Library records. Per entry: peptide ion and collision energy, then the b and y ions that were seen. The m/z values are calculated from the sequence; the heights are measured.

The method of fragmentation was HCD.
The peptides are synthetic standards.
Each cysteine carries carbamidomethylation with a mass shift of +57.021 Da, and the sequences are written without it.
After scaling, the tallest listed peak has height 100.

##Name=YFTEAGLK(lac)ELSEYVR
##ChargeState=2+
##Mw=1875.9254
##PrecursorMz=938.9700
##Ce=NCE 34
m/z,int %,ion
175.119,26,y(1)
274.187,6,y(2)
311.139,29,b(2)
412.187,13,b(3)
437.251,17,y(3)
548.288,2,y(8)^2
566.293,9,y(4)
653.325,32,y(5)
669.288,2,b(6)
766.409,31,y(6)
895.452,54,y(7)
1095.568,64,y(8)
1208.652,26,y(9)
1265.674,100,y(10)
1336.711,62,y(11)
1465.753,24,y(12)
1566.801,31,y(13)

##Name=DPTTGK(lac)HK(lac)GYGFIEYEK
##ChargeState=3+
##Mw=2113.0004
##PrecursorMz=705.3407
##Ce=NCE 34
m/z,int %,ion
147.113,76,y(1)
213.087,32,b(2)
276.155,26,y(2)
314.135,18,b(3)
439.219,47,y(3)
568.261,41,y(4)
681.345,26,y(5)
721.851,30,y(11)^2
821.909,5,y(12)^2
828.414,12,y(6)
850.420,20,y(13)^2
885.435,100,y(7)
900.944,30,y(14)^2
951.468,20,y(15)^2
1009.495,22,b(8)
1048.499,17,y(8)
1105.520,45,y(9)
1305.636,22,y(10)
1442.695,28,y(11)

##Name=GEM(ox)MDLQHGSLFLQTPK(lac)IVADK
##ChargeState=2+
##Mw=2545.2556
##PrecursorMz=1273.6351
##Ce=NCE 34
m/z,int %,ion
147.113,25,y(1)
187.071,7,b(2)
262.140,38,y(2)
333.177,55,y(3)
334.107,18,b(3)
432.245,64,y(4)
545.329,46,y(5)
580.174,12,b(5)
693.258,10,b(6)
745.445,7,y(6)
821.317,7,b(7)
842.498,100,y(7)
863.480,7,y(15)^2
943.546,32,y(8)
958.376,13,b(8)
1001.474,4,b(17)^2
1015.397,10,b(9)
1071.604,12,y(9)
1102.429,10,b(10)
1184.688,16,y(10)
1215.513,17,b(11)
1331.757,13,y(11)
1362.582,16,b(12)
1444.841,7,y(12)
1475.666,19,b(13)
1588.895,21,y(14)
1603.724,14,b(14)
1704.772,9,b(15)
1725.953,11,y(15)

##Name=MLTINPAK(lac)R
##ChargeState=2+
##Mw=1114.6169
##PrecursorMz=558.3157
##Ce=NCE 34
m/z,int %,ion
175.119,38,y(1)
245.132,33,b(2)
272.166,4,y(4)^2
329.188,9,y(5)^2
346.180,24,b(3)
375.235,3,y(2)
446.272,3,y(3)
543.325,82,y(4)
657.368,100,y(5)
770.452,37,y(6)
871.500,95,y(7)
984.584,14,y(8)

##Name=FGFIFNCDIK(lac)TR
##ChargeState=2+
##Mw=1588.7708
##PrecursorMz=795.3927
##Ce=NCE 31
m/z,int %,ion
175.119,100,y(1)
205.097,31,b(2)
276.167,13,y(2)
352.166,59,b(3)
476.283,14,y(3)
589.367,13,y(4)
619.814,3,y(9)^2
704.394,14,y(5)
1001.419,3,b(8)

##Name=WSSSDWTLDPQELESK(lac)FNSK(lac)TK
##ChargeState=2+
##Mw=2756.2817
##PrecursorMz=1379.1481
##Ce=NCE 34
m/z,int %,ion
147.113,30,y(1)
248.160,44,y(2)
274.119,42,b(2)
563.210,45,b(5)
649.352,55,y(5)
1083.568,99,y(8)
1212.611,46,y(9)
1325.695,74,y(10)
1679.849,100,y(13)

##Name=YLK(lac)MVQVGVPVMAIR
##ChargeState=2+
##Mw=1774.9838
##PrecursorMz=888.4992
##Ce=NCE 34
m/z,int %,ion
175.119,26,y(1)
277.155,8,b(2)
288.203,8,y(2)
359.240,4,y(3)
477.271,93,b(3)
490.281,6,y(4)
589.349,3,y(5)
608.311,11,b(4)
686.402,63,y(6)
707.380,5,b(5)
785.470,11,y(7)
835.438,3,b(6)
842.492,100,y(8)
934.507,3,b(7)
941.560,43,y(9)
1069.619,80,y(10)
1168.687,59,y(11)
1299.728,53,y(12)
1499.844,9,y(13)

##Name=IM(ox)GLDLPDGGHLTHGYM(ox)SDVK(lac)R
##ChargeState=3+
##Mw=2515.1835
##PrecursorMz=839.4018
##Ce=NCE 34
m/z,int %,ion
175.119,61,y(1)
261.127,60,b(2)
318.148,90,b(3)
375.235,9,y(2)
431.232,10,b(4)
474.303,47,y(3)
546.259,27,b(5)
589.330,9,y(4)
590.774,7,y(9)^2
641.298,5,y(10)^2
676.362,14,y(5)
766.370,10,y(12)^2
823.391,53,y(14)^2
823.398,53,y(6)
880.905,10,y(15)^2
920.921,13,b(17)^2
929.431,100,y(16)^2
985.973,33,y(17)^2
986.461,46,y(7)
1043.483,59,y(8)
1043.487,59,y(18)^2
1100.029,8,y(19)^2
1128.539,26,y(20)^2
1180.542,24,y(9)
1281.589,28,y(10)
1394.673,11,y(11)

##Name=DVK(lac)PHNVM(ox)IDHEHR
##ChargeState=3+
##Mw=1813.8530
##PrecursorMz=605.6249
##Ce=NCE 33
m/z,int %,ion
175.119,36,y(1)
215.103,15,b(2)
289.643,16,y(4)^2
312.178,39,y(2)
347.157,4,y(5)^2
403.699,1,y(6)^2
415.219,26,b(3)
441.220,13,y(3)
477.217,5,y(7)^2
505.242,1,b(8)^2
578.279,50,y(4)
583.772,19,y(9)^2
649.330,2,b(5)
652.302,48,y(10)^2
693.306,24,y(5)
700.828,100,y(11)^2
763.373,5,b(6)
800.886,14,y(12)^2
806.390,20,y(6)
862.442,3,b(7)
953.426,12,y(7)
1052.494,9,y(8)
1166.537,19,y(9)
1237.588,2,b(10)
1303.596,2,y(10)

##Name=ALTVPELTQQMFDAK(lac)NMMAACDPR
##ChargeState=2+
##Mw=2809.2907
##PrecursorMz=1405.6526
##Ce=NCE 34
m/z,int %,ion
175.119,9,y(1)
185.128,8,b(2)
272.172,100,y(2)
286.176,14,b(3)
385.245,1,b(4)
387.199,1,y(3)
1081.589,1,b(10)

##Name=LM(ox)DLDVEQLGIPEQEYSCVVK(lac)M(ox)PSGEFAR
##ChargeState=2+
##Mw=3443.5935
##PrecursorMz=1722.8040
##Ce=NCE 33
m/z,int %,ion
175.119,13,y(1)
261.127,14,b(2)
376.154,39,b(3)
393.224,19,y(3)
489.238,10,b(4)
604.265,32,b(5)
763.373,100,y(7)
910.409,19,y(8)
960.434,14,b(8)
1209.593,16,y(10)

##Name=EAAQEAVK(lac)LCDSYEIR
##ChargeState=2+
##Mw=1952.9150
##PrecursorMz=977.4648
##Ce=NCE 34
m/z,int %,ion
175.119,66,y(1)
201.087,100,b(2)
272.124,55,b(3)
288.203,87,y(2)
400.183,82,b(4)
417.246,50,y(3)
529.225,60,b(5)
600.262,55,b(6)
699.331,30,b(7)
899.447,18,b(8)
912.943,8,y(15)^2
1012.531,10,b(9)
1425.704,4,y(11)

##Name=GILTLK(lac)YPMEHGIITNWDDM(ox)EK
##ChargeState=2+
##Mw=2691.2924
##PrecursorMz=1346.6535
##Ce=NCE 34
m/z,int %,ion
147.113,37,y(1)
171.113,74,b(2)
276.155,38,y(2)
284.197,100,b(3)
385.245,96,b(4)
423.191,45,y(3)
498.329,24,b(5)
538.218,22,y(4)
1078.048,21,b(18)^2

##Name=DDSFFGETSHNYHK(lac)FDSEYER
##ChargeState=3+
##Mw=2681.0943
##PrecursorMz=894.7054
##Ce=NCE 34
m/z,int %,ion
175.119,38,y(1)
231.061,78,b(2)
304.162,6,y(2)
318.093,92,b(3)
465.162,8,b(4)
467.225,21,y(3)
562.220,10,b(10)^2
596.267,3,y(4)
612.230,5,b(5)
641.789,9,y(9)^2
683.299,81,y(5)
723.320,3,y(10)^2
780.342,11,y(11)^2
798.326,30,y(6)
848.871,34,y(12)^2
892.387,24,y(13)^2
942.895,39,b(15)^2
942.911,39,y(14)^2
945.395,83,y(7)
1007.432,13,y(15)^2
1035.943,100,y(16)^2
1109.477,64,y(17)^2
1145.511,68,y(8)
1183.011,13,y(18)^2
1226.527,5,y(19)^2
1282.570,55,y(9)
1400.539,4,b(12)
1445.633,32,y(10)
1559.676,28,y(11)
1696.735,2,y(12)
1783.767,3,y(13)